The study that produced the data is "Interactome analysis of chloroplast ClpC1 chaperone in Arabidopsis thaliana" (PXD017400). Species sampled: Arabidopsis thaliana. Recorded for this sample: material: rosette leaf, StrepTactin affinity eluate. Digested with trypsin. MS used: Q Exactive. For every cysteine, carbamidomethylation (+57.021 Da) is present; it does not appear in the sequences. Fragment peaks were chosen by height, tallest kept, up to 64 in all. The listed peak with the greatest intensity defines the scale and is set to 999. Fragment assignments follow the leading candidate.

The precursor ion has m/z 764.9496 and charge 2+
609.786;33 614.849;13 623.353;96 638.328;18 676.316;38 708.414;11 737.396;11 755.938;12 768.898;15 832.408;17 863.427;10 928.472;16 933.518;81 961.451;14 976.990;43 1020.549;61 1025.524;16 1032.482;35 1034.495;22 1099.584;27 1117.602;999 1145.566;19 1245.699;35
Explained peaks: 1117.602: y11; 623.353: y12++; 933.518: y9; 1020.549: y10; 1245.699: y12; 1099.584: y11-H2O; 638.328: y6; 755.938: p-H2O++; 737.396: y7
Sequence: IGIKPSPVVAAFSSR 0.99
Modified residues: none | Error: +4.8 ppm | Share of listed intensity explained: 82% | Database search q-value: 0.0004 | Measured neutral mass: 1527.885 Da | Order not shown by the fragments: I1-I3, P7-V8, A10-R15